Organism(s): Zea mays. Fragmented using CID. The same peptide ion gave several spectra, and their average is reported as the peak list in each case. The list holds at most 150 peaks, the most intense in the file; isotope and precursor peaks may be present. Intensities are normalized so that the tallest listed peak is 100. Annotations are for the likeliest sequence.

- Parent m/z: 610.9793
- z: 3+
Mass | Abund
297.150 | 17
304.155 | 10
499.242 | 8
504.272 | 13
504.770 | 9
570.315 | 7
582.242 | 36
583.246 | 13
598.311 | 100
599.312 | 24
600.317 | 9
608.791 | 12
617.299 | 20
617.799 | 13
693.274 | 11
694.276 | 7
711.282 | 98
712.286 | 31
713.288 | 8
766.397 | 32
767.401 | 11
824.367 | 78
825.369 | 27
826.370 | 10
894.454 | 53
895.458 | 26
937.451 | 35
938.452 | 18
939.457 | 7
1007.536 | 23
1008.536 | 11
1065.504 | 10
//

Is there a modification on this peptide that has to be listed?
No reportable modification.

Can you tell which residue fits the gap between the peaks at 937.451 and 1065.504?
A gap of 128.053 fits glutamine (Q), residue mass 128.059.

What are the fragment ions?
b6 (598.311) | y5 (711.282) | y6 (824.367) | b9 (894.454) | y4 (582.242) | y7 (937.451) | b8 (766.397) | y5 13C (712.286) | y6 13C (825.369) | b9 13C (895.458) | b6 13C (599.312) | b10 (1007.536) | y10++ (617.299) | y7 13C (938.452) | PAQ internal (297.150) | y4 13C (583.246) | y10++ 13C (617.799) | b10++ (504.272) | y10-NH3++ (608.791) | b8 13C (767.401) | y5-H2O (693.274) | b10 13C (1008.536) | y2 (304.155) | y6 13C2 (826.370) | y8 (1065.504) | b6 13C2 (600.317) | b10++ 13C (504.770) | b5 (499.242) | y5 13C2 (713.288) | y7 13C2 (939.457) | y5-H2O 13C (694.276) | a6 (570.315)

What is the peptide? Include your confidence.
KTDPGVPAQLLEYDER (near certain, 99%)